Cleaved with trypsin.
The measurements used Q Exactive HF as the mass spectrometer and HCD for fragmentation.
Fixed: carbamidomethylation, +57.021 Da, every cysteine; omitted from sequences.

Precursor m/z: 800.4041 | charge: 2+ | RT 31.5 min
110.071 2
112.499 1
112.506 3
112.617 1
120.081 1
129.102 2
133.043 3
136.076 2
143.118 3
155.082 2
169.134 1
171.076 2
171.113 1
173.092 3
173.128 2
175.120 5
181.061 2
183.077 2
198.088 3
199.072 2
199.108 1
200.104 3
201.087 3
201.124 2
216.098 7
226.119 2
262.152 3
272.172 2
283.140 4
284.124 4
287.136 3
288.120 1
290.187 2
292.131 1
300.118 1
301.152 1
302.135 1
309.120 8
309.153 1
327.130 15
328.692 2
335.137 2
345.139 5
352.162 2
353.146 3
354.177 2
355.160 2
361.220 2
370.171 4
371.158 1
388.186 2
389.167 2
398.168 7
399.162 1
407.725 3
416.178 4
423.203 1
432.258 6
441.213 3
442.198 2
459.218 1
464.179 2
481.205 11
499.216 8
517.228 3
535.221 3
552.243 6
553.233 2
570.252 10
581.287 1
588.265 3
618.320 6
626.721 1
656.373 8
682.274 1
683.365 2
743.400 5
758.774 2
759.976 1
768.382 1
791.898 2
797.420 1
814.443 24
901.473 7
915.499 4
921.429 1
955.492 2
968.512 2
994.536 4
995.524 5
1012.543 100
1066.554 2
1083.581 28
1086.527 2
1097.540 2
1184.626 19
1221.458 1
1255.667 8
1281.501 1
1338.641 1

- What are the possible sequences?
  - ESQATAPTPVGEAVSR [firm, 99%]

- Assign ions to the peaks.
  * 175.120 = y1
* 262.152 = y2
* 361.220 = y3
* 432.258 = y4
* 618.320 = y6
* 814.443 = y8
* 407.725 = y8++
* 915.499 = y9
* 1012.543 = y10
* 1083.581 = y11
* 1184.626 = y12
* 1255.667 = y13
* 345.139 = b3
* 416.178 = b4
* 517.228 = b5
* 588.265 = b6
* 1338.641 = b14
* 797.420 = y8-NH3
* 994.536 = y10-H2O
* 995.524 = y10-NH3
* 1066.554 = y11-NH3
* 683.365 = y14-H2O++
* 199.072 = b2-H2O
* 327.130 = b3-H2O
* 398.168 = b4-H2O
* 499.216 = b5-H2O
* 570.252 = b6-H2O
* 388.186 = a4
* 791.898 = prec-NH3++
* 143.118 = AV-CO internal
* 155.082 = AT-H2O internal
* 171.113 = AV internal
* 173.092 = AT internal
* 183.077 = EA-H2O internal
* 198.088 = SQ-H2O internal
* 199.108 = PT internal
* 200.104 = QA internal
* 201.087 = EA internal
* 216.098 = SQ internal
* 283.140 = QAT-H2O internal
* 287.136 = SQA internal
* 301.152 = QAT internal

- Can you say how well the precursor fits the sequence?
  Computed m/z 800.4023, giving +2.3 ppm error.